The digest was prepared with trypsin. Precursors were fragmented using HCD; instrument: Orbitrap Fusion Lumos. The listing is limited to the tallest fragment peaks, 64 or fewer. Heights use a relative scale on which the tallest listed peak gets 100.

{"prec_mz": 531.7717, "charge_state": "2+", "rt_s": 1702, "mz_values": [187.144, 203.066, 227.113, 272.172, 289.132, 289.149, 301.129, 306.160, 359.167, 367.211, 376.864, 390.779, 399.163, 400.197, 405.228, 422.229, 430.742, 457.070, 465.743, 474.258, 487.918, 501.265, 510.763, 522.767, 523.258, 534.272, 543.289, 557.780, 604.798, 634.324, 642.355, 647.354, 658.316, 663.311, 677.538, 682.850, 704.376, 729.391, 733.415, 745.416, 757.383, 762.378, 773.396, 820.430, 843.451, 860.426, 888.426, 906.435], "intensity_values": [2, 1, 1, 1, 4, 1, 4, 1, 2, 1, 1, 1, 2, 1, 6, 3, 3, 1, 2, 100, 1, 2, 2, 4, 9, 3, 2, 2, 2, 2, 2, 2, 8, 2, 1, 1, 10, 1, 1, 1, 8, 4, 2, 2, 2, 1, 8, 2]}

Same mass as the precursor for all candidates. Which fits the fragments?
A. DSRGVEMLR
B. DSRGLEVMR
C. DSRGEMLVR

DSRGLEVMR, labeled B.

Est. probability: 99%
Annotation: 203.066 = b2, 289.132 = y2-NH3, 306.160 = y2, 359.167 = b3, 399.163 = b4-NH3, 405.228 = y3, 422.229 = y7-NH3^2+, 430.742 = y7^2+, 465.743 = y8-NH3^2+, 474.258 = y8^2+, 522.767 = p-H2O^2+, 523.258 = p-NH3^2+, 534.272 = y4, 647.354 = y5, 658.316 = b6, 704.376 = y6, 729.391 = a7, 757.383 = b7, 843.451 = y7-NH3, 860.426 = a8, 888.426 = b8